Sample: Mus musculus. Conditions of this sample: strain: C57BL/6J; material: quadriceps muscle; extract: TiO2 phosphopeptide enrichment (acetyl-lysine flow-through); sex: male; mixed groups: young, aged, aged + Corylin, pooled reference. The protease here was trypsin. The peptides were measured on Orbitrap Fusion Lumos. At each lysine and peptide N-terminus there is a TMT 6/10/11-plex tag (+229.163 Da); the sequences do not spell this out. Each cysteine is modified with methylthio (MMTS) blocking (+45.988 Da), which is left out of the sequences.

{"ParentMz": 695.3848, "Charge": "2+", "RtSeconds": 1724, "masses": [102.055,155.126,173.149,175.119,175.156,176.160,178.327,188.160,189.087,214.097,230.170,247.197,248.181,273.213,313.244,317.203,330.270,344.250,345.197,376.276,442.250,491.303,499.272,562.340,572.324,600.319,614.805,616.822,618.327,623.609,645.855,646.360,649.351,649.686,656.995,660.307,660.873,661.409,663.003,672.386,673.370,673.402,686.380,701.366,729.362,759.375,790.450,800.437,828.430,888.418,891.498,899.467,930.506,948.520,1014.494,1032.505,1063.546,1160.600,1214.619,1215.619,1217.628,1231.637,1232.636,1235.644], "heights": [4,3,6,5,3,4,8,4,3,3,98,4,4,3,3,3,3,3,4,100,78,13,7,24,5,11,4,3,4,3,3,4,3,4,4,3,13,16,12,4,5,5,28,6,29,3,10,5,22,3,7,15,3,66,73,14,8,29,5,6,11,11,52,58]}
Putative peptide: PDGTEVADK (very strong, 99%)
PTMs: only the fixed ones; Chemical formula: C54[13C]8H102N12[15N]2O21; Monoisotopic mass: 1388.7553 Da; Precursor error: -0.2 ppm; Explained intensity: 65%; Cleavages seen: 8 of 8; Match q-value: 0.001; Precursor neutral mass: 1388.755 Da; Peptide ends: one end was not made by the enzyme; Stretches of unproven order: none
Peak identities: y_1 at 376.276, tag ion at 230.170, b_2 at 442.250, b_8 at 1014.494, y_7 at 948.520, b_5 at 729.362, parent-H2O 2+ at 686.380, y_3 at 562.340, b_6 at 828.430, y_4 at 661.409, b_7 at 899.467, y_2 at 491.303, b_4 at 600.319, y_5 at 790.450, y_8 at 1063.546, y_6 at 891.498, b_3 at 499.272, a_5 at 701.366, a_6 at 800.437, a_4 at 572.324, imm E at 102.055, y_7-H2O at 930.506